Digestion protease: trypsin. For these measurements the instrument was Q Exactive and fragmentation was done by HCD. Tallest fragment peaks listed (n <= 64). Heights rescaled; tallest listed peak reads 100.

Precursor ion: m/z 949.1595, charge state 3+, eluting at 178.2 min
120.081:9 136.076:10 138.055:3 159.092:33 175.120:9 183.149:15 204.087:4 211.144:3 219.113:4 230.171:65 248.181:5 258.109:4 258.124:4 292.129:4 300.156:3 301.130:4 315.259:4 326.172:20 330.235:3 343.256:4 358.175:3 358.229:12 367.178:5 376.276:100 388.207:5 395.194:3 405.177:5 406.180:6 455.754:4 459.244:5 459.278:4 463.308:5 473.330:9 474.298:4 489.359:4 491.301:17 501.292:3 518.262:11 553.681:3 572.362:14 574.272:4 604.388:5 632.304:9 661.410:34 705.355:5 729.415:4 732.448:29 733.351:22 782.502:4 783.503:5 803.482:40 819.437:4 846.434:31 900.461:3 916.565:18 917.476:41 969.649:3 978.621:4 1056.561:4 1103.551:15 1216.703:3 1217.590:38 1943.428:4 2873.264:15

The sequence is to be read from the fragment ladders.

The precursor has m/z 949.1595 and charge 3+, which gives a neutral mass of 2844.457 Da.

From the C-terminus, the y series, with water plus one proton (19.018) as its origin:
y1 376.276: +357.258 = K(+229.16)
y2 491.301: +115.025 = D
y3 604.388: +113.087 = L/I
y4 661.410: +57.022 = G
y5 732.448: +71.038 = A
y6 803.482: +71.034 = A
y7 916.565: +113.083 = L/I
y9 1216.703: +300.138 = tentatively H + Y, or N + W, order unknown
The whole peptide (MH+) lies 1628.76 above the last y ion, matching residues left unassigned

The b series goes from the N-terminus, and its starting value is a proton (1.007):
b1 358.229: +357.222 = Q with the terminal +229.16
b2 518.262: +160.033 = C(+57.02)
b3 632.304: +114.042 = N
b4 733.351: +101.047 = T
b5 846.434: +113.083 = L/I
b6 917.476: +71.042 = A
b7 1103.551: +186.075 = W
b8 1217.590: +114.039 = N

From b 1217.590, y 1216.703 and the neutral mass: 412.18 = residues left unassigned

That gives [TMT6plex]-QC[Carbamidomethyl]NTLAWN(412.18 Da)(300.138 Da)LAAGLDK[TMT6plex]; these steps do not settle the rest. Leu and Ile weigh the same, so both are written L.

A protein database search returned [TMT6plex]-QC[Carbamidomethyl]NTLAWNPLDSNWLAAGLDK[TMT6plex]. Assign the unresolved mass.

The gap of 412.18 is PLDS, calculated 412.196.
The gap of 300.138 is NW, calculated 300.122.
Whole peptide: calculated 2844.463 Da, measured 2844.457.

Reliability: very high, 99%
Fragment matches: 376.276: y1+, 230.171: intact tag, 917.476: b6+, 803.482: y6+, 1217.590: b8+, 661.410: y4+, 159.092: immonium W, 846.434: b5+, 732.448: y5+, 733.351: b4+, 326.172: int. PLD, 916.565: y7+, 491.301: y2+, 183.149: int. PL-CO, 1103.551: b7+, 358.229: b1+, 518.262: b2+, 632.304: b3+, 705.355: a4+, 604.388: y3+, 301.130: int. WN, 258.124: int. AW, 211.144: int. PL, 330.235: a1+, 1216.703: y9+